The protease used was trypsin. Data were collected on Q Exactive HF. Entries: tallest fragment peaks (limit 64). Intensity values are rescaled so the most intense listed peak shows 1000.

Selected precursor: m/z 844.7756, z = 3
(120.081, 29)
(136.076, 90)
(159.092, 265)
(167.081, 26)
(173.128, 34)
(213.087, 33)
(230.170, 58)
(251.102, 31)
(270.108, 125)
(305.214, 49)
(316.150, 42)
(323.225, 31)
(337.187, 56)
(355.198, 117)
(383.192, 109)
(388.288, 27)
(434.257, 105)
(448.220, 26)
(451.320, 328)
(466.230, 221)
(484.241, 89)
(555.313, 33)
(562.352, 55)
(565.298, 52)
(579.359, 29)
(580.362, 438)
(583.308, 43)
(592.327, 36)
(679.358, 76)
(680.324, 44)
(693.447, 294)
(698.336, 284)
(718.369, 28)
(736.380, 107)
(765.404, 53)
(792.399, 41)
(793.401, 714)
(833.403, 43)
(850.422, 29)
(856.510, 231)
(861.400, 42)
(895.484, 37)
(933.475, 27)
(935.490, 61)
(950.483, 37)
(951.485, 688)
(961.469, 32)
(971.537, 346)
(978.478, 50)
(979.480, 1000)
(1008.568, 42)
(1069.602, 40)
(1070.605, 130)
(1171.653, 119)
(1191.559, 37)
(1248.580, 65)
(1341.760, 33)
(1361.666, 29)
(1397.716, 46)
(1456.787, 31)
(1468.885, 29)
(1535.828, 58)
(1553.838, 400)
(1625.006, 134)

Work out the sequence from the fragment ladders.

Precursor at m/z 844.7756 and 3+, hence neutral mass 2531.305 Da.

y ladder, starting at 19.018 for water plus a proton, read from the C-terminus:
y1 451.320: +432.302 = K(+304.21)
y2 580.362: +129.042 = E
y3 693.447: +113.085 = L/I
y4 856.510: +163.063 = Y
y5 971.537: +115.027 = D
y6 1070.605: +99.068 = V
y7 1171.653: +101.048 = T
y9 1341.760: +170.107 = a gap that could be A + V, or G + L/I
y10 1456.787: +115.027 = a mass that would fit D
y11 1553.838: +97.051 = P
How far from the last y ion to MH+? 978.47 = a gap (residues unknown)

Reading the b ions from the N-terminus, with a proton (1.007) as the start:
b1 434.257: +433.250 = E with the terminal +304.21
b3 592.327: +158.070 = a gap that could be A + S, or G + T
b4 679.358: +87.031 = S
b5 736.380: +57.022 = G
b6 793.401: +57.021 = G
b7 979.480: +186.079 = W
b9 1191.559: +212.079 = a gap that could be D + P
b10 1248.580: +57.021 = G
b11 1361.666: +113.086 = L/I

Putting the steps together: [+304.2071]-E{158.070}SGGWP{115.027}GLTVDYLEK[+304.2071]. This is not a full sequence. L = Leu or Ile.

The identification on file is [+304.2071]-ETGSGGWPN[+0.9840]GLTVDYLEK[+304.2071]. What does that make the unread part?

158.070 Da is TG, whose residues add up to 158.069.
115.027 Da is N[+0.9840], whose residues add up to 115.027.
The whole peptide comes to 2531.304 Da, against 2531.305 measured.

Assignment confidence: 0.99
Peaks accounted for:
* 136.08 = immonium Y
* 159.09 = immonium W
* 213.09 = internal PN[+0.9840]
* 270.11 = internal PN[+0.9840]G
* 305.21 = intact tag
* 316.15 = internal TVD
* 383.19 = internal PN[+0.9840]GL
* 434.26 = b1
* 451.32 = y1
* 484.24 = internal PN[+0.9840]GLT
* 562.35 = y2-H2O
* 580.36 = y2
* 583.31 = internal PN[+0.9840]GLTV
* 592.33 = b3
* 679.36 = b4
* 693.45 = y3
* 718.37 = b5-H2O
* 736.38 = b5
* 765.40 = a6
* 793.40 = b6
* 856.51 = y4
* 951.49 = a7
* 961.47 = b7-H2O
* 971.54 = y5
* 979.48 = b7
* 1070.61 = y6
* 1171.65 = y7
* 1191.56 = b9
* 1248.58 = b10
* 1341.76 = y9
* 1361.67 = b11
* 1456.79 = y10
* 1535.83 = y11-H2O
* 1553.84 = y11